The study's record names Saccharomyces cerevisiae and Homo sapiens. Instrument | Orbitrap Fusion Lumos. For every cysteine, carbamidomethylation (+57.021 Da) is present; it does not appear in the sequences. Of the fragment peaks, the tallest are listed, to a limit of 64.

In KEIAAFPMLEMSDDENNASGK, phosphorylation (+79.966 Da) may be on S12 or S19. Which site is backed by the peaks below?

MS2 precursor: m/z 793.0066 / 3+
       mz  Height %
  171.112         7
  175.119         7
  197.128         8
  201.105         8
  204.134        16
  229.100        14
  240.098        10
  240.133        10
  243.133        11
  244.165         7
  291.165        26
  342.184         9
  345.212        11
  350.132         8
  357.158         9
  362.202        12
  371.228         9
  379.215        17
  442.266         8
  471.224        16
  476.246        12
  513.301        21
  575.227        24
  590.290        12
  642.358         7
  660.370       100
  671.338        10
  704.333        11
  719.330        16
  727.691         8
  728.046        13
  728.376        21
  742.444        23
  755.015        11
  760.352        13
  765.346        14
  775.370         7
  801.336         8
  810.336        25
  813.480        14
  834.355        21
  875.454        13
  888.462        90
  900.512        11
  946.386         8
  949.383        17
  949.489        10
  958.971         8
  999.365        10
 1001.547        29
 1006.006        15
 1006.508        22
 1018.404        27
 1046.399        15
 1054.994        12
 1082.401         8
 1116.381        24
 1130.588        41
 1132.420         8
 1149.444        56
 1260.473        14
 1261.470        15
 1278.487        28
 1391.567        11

It is on S12, making the peptide KEIAAFPMLEMS(ph)DDENNASGK. Fits S12, not S19: y3 at 291.165, y8 at 834.355 and y9 at 949.383.

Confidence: 99%
Ions assigned:
204.13 → y2
291.17 → y3
362.20 → y4
476.25 → y5
590.29 → y6
719.33 → y7
834.36 → y8
949.38 → y9
1116.38 → y10
371.23 → b3
442.27 → b4
513.30 → b5
660.37 → b6
379.22 → b7 2+
888.46 → b8
1001.55 → b9
1130.59 → b10
1018.40 → y10-H3PO4
1149.44 → y11-H3PO4
575.23 → y11-H3PO4 2+
1278.49 → y12-H3PO4
1391.57 → y13-H3PO4
810.34 → y15-H3PO4 2+
240.13 → b2-H2O
642.36 → b6-H2O
760.35 → parent-H3PO4 3+
201.11 → internal-PM-CO
229.10 → internal-PM
243.13 → internal-EI
342.18 → internal-PML
471.22 → internal-PMLE